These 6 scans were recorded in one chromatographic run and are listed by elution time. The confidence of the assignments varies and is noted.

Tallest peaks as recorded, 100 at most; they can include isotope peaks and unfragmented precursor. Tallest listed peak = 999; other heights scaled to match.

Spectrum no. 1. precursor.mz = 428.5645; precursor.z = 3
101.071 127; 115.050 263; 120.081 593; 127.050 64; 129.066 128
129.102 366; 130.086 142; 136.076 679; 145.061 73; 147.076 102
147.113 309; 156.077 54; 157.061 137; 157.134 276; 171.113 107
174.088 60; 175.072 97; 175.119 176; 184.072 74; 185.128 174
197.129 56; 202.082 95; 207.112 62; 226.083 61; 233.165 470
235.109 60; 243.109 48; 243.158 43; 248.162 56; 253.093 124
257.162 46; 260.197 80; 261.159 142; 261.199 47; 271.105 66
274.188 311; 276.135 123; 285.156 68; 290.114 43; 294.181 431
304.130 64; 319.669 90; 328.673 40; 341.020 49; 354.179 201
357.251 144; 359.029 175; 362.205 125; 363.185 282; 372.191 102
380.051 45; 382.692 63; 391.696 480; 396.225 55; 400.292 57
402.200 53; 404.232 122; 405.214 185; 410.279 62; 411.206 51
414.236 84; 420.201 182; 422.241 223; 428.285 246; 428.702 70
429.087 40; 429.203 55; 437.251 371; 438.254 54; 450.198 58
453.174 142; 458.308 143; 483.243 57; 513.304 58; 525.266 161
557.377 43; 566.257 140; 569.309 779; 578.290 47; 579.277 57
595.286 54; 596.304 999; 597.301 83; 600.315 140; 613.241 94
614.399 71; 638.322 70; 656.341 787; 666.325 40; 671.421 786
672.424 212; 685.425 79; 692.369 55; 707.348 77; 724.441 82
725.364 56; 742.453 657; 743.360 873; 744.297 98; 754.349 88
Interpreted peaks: y1 +R 175.119, y2 +V 274.188, y3 +Y 437.251, y4 +Y 600.315, b4 414.236, b5 +V 513.304, y2-NH3 257.162, y6-NH3 754.349, b4-H2O 396.225, a2 145.061, imm. Y 136.076, y3 isotope 438.254
Possible peptides:
1. GDKLVGNYYVR 0.90
Calculated monoisotopic mass: 1282.6670 Da; Bonds covered: 6 of 10; Protein match: Arginine--tRNA ligase (argS, F0RF25)
Likely co-fragmented peptide: GGSSFQFK [z=2] - b2 115.050, y1 147.113, b3 202.082, y2 294.181, y3 422.241, y4 569.309, y5 656.341

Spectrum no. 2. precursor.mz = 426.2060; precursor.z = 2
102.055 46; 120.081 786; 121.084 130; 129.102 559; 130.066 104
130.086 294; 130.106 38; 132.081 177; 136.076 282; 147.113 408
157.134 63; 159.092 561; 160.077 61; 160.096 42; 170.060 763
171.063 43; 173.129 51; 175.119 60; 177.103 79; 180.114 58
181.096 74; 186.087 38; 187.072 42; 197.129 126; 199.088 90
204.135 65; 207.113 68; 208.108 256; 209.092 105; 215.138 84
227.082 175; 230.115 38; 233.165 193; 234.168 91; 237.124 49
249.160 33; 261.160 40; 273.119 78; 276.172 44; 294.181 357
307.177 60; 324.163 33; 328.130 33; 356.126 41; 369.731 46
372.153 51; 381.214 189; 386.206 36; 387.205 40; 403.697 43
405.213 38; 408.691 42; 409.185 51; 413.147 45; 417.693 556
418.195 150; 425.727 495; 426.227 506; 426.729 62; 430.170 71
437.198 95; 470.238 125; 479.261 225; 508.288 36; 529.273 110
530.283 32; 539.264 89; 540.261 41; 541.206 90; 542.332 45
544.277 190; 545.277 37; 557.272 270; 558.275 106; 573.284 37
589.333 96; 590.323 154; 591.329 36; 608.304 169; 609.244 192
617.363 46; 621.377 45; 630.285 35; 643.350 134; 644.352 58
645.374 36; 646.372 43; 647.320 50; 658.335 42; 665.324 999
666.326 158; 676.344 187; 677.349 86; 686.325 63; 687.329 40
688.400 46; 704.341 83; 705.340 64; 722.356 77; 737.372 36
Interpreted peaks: none made
Possible peptides: unassigned

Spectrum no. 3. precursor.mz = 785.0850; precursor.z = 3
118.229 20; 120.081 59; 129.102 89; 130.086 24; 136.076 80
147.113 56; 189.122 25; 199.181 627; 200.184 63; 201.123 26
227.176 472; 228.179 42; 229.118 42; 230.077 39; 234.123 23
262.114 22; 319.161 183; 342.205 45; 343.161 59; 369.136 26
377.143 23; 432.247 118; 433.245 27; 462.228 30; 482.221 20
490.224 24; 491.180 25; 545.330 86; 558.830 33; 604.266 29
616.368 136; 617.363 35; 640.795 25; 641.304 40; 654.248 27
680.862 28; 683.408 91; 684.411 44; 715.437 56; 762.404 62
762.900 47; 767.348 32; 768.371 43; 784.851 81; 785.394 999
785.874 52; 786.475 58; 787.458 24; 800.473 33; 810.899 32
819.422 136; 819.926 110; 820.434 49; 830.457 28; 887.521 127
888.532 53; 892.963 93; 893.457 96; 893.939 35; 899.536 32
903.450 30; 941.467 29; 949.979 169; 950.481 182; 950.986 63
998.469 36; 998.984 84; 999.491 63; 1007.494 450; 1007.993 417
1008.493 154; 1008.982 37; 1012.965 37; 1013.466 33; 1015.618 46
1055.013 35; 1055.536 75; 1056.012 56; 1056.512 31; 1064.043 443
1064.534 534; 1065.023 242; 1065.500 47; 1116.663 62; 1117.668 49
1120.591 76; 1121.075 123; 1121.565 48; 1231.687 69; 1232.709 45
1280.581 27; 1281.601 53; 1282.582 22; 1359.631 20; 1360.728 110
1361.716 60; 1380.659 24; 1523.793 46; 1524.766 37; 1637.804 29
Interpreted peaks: none made
Possible peptides: unknown

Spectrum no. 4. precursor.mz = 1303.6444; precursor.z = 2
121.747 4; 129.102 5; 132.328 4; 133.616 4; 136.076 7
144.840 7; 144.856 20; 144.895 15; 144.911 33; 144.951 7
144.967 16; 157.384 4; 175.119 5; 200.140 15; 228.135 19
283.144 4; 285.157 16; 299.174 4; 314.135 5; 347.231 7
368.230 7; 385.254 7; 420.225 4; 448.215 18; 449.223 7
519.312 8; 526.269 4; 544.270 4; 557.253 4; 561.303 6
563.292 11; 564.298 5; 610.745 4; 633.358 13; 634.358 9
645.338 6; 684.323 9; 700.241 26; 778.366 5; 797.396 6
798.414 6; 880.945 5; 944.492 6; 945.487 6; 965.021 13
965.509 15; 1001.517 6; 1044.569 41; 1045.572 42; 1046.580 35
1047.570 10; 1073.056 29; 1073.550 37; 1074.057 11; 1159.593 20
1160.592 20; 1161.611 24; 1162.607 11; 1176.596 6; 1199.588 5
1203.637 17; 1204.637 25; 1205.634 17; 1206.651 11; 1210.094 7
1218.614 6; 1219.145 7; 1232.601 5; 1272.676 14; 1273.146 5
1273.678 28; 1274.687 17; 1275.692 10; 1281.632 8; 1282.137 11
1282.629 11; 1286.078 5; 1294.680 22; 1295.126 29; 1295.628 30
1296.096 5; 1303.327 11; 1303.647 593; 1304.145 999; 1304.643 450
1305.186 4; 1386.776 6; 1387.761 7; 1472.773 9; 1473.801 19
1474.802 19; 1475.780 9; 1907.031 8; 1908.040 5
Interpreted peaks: none made
Possible peptides: no peptide assigned

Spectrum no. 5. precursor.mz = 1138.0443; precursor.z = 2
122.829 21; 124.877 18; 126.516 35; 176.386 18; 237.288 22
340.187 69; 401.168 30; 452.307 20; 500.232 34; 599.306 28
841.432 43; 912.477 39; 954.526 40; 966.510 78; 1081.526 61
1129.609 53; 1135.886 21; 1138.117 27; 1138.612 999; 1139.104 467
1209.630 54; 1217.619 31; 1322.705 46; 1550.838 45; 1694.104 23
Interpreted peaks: none made
Possible peptides: unidentified

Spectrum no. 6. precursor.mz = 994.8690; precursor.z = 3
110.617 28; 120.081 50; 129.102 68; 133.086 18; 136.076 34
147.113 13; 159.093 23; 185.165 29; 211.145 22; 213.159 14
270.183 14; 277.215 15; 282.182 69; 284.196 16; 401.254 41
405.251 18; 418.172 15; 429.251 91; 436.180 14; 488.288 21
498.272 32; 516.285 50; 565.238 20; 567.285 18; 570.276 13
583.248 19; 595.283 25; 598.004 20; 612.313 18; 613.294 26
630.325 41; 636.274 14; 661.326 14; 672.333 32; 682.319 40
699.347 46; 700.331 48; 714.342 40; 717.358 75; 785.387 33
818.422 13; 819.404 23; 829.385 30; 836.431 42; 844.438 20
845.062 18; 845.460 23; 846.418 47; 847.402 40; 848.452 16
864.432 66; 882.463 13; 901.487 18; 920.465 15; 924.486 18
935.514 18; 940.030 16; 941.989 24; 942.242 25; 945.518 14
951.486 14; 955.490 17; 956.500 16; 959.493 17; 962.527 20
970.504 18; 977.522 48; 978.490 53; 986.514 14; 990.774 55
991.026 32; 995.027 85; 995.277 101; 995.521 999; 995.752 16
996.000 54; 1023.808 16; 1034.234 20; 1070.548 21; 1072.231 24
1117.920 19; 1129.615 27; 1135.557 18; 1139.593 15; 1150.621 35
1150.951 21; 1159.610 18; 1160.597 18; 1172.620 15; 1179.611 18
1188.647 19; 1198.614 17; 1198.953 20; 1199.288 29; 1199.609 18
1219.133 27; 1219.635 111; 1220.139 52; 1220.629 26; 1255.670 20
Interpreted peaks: none made
Possible peptides: not identified

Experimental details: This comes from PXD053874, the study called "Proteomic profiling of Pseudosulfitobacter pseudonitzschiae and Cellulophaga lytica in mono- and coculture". Organisms in this study: Cellulophaga lytica and Pseudosulfitobacter pseudonitzschiae. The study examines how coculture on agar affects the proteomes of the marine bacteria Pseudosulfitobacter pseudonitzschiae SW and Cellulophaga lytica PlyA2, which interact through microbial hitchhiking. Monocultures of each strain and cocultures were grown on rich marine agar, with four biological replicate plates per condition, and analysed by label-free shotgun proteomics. Sample conditions: material: cells from agar colonies; medium: RMAR agar (1.2% agar). The protein sample was treated with trypsin for digestion. Setup: Orbitrap Exploris 480, HCD.